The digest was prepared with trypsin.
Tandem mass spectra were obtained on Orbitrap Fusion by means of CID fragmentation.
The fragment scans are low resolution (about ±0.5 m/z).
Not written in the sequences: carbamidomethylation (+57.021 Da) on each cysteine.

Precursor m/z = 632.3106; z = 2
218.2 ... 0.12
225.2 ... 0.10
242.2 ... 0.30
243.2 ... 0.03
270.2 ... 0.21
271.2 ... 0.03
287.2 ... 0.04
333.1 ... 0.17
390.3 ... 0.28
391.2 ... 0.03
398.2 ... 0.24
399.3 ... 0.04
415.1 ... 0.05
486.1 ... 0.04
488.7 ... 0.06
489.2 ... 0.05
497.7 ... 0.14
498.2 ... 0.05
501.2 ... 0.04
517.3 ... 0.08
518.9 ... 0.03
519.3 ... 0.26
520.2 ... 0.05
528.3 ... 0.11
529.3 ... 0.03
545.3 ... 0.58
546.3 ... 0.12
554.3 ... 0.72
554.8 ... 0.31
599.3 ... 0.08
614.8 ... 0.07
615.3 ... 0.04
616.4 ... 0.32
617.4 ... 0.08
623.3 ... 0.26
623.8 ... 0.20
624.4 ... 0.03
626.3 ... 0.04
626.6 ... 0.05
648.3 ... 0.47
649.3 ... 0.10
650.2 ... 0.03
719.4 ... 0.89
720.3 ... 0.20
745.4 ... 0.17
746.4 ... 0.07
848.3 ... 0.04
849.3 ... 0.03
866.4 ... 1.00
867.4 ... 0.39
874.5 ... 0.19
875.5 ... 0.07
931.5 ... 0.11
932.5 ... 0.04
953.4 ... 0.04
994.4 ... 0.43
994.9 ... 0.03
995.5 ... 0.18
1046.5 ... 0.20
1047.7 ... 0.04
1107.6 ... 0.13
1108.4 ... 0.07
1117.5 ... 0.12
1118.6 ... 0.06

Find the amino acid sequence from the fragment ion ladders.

The precursor is at m/z 632.3106, its charge is 2+, and its neutral mass is 1262.607 Da.

The y-ion series, read from the C-terminus, with a start of 19.018 (water plus a proton):
y2 218.2: +199.2 = a gap that could be A + K/Q
y3 333.1: +114.9 = D
y4 390.3: +57.2 = G
y5 519.3: +129.0 = E
y6 648.3: +129.0 = E
y7 719.4: +71.1 = A
y8 866.4: +147.0 = F
y9 994.4: +128.0 = K/Q
y10 1107.6: +113.2 = L/I
What remains between the final y ion and the whole peptide (MH+)? 156.0 = a gap that could be R, or G + V

b ladder from the N-terminus, baseline proton = 1.007:
b? 270.2: +269.2 = a gap that could be L/I + R
b? 398.2: +128.0 = K/Q
b? 545.3: +147.1 = F
b? 616.4: +71.1 = A
b? 745.4: +129.0 = E
b? 874.5: +129.1 = E
b? 931.5: +57.0 = G
b? 1046.5: +115.0 = D
b? 1117.5: +71.0 = A
Gap between the last b ion and the whole peptide (MH+, less water): 128.1 = K/Q

Putting the steps together: (156.0 Da)L(K/Q)FAEEGDA(K/Q). This is not a full sequence. L stands for leucine or isoleucine, which have the same mass.

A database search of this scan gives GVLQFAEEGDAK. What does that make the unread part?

156.0 Da is GV, whose residues add up to 156.090.
The peptide's calculated mass is 1262.614 Da.

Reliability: 0.99
Peaks accounted for: y2 at 218.2; y3 at 333.1; y4 at 390.3; y5 at 519.3; y6 at 648.3; y7 at 719.4; y8 at 866.4; y9 at 994.4; y9^2 at 497.7; y10 at 1107.6; y10^2 at 554.3; b3 at 270.2; b4 at 398.2; b5 at 545.3; b6 at 616.4; b7 at 745.4; b8 at 874.5; b9 at 931.5; b10 at 1046.5; b11 at 1117.5; y5-18 at 501.2; y8-18 at 848.3; b5-17 at 528.3; b6-17 at 599.3; a3 at 242.2; a5 at 517.3; prec-18^2 at 623.3; y4 13C at 391.2; b4 13C at 399.3; y5 13C at 520.2; b5-17 13C at 529.3; b5 13C at 546.3; b6 13C at 617.4; y6 13C at 649.3; y7 13C at 720.3; b7 13C at 746.4; y8 13C at 867.4; b8 13C at 875.5; b9 13C at 932.5; b10 13C at 1047.7; y10 13C at 1108.4; b11 13C at 1118.6